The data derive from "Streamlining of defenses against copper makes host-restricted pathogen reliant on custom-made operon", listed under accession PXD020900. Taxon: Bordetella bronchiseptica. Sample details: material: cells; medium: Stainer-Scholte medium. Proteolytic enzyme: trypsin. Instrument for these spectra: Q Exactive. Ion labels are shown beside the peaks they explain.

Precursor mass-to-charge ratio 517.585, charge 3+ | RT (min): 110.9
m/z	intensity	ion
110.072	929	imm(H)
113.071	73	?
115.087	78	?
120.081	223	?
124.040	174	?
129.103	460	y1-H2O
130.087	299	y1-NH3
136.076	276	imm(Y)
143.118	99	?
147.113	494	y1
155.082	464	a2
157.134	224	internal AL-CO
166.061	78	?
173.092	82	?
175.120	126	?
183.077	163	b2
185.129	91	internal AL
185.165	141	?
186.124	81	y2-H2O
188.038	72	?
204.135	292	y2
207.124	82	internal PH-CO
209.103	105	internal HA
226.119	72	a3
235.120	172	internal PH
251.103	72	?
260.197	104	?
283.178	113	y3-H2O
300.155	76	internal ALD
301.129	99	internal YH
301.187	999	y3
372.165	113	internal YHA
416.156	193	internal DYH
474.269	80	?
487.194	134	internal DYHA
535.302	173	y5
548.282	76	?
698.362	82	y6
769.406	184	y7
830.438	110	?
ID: [-17.0265]-QAALDYHAYPHPGK 99%
PTMs: cyclisation to pyroglutamate on the N-terminus
Calculated monoisotopic mass: 1549.7314 Da
Backbone bonds with an ion: 7 of 13
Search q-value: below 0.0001
Source protein: Phosphate acetyl/butyryl transferase (L490_0684, A0ABR4RK67)
Protein positions: 7-20
Taxon: Bordetella bronchiseptica
Residues the ladder does not order: Q1-A2, A3-H7, P10-H11